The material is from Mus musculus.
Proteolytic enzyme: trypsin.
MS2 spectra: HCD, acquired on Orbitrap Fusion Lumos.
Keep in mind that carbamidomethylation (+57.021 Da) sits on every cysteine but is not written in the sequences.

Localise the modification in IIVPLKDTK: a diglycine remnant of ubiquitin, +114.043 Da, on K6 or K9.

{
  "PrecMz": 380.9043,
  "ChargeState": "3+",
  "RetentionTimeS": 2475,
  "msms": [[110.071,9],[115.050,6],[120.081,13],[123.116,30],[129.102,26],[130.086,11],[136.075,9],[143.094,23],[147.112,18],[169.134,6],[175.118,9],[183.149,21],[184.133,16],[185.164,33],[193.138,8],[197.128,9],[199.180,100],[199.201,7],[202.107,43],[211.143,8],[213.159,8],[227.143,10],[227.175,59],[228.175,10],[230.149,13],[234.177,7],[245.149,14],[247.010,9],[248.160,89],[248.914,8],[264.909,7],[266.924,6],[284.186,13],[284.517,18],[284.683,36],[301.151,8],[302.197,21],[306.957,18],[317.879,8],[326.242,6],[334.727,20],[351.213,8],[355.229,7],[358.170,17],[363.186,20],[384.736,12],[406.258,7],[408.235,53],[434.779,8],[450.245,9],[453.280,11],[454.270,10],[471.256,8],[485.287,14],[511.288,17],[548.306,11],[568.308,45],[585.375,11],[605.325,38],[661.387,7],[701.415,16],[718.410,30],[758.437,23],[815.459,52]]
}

Result: site K6, IIVPLK[GG]DTK. ion(s): y1 at 147.112, y2 at 248.160 and y3 at 363.186 | fits: K6 | does not fit: K9.

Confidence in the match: almost certain, 99%
Peak identities:
m/z 147.112: y1 +K
m/z 248.160: y2 +T
m/z 363.186: y3 +D
m/z 605.325: y4 +K[GG]
m/z 718.410: y5 +L
m/z 815.459: y6 +P
m/z 408.235: y6^2+
m/z 227.175: b2 +II
m/z 326.242: b3 +V
m/z 129.102: y1-H2O
m/z 130.086: y1-NH3
m/z 230.149: y2-H2O
m/z 199.180: a2
m/z 453.280: internal-PLK[GG]
m/z 471.256: internal-LK[GG]D
m/z 568.308: internal-PLK[GG]D